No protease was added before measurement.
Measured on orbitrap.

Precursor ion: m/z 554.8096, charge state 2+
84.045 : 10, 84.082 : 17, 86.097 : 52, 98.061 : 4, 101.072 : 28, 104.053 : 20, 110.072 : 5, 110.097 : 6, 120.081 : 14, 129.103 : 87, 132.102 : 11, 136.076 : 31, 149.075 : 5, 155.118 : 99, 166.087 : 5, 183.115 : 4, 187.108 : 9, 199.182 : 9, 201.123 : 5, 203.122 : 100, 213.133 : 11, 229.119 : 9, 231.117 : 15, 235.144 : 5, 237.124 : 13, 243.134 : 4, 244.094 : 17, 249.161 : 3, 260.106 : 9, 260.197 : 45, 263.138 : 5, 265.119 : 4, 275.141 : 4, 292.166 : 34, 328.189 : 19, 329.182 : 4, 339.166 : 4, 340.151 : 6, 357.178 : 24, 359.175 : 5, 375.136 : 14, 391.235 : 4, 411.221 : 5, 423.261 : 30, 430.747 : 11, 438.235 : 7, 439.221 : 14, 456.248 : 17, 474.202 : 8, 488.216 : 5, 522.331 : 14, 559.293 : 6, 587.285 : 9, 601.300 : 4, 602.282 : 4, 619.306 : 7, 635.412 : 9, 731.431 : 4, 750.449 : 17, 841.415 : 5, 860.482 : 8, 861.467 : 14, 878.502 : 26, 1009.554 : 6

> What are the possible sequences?
1. VMQDIVYKL: near certain

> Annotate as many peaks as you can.
132.102 [y1+] | 260.197 [y2+] | 423.261 [y3+] | 522.331 [y4+] | 635.412 [y5+] | 750.449 [y6+] | 878.502 [y7+] | 1009.554 [y8+] | 231.117 [b2+] | 359.175 [b3+] | 474.202 [b4+] | 587.285 [b5+] | 860.482 [y7-H2O+] | 861.467 [y7-NH3+] | 430.747 [y7-H2O++] | 203.122 [a2+] | 559.293 [a5+] | 201.123 [internal DI-CO] | 229.119 [internal DI] | 235.144 [internal VY-CO] | 244.094 [internal QD] | 260.106 [internal MQ] | 263.138 [internal VY] | 292.166 [internal YK] | 328.189 [internal DIV] | 357.178 [internal QDI] | 375.136 [internal MQD] | 391.235 [internal VYK] | 456.248 [internal QDIV] | 488.216 [internal MQDI] | 84.045 [Q-NH3 immonium] | 84.082 [K-NH3 immonium] | 86.097 [L/I immonium] | 101.072 [Q immonium] | 104.053 [M immonium] | 136.076 [Y immonium]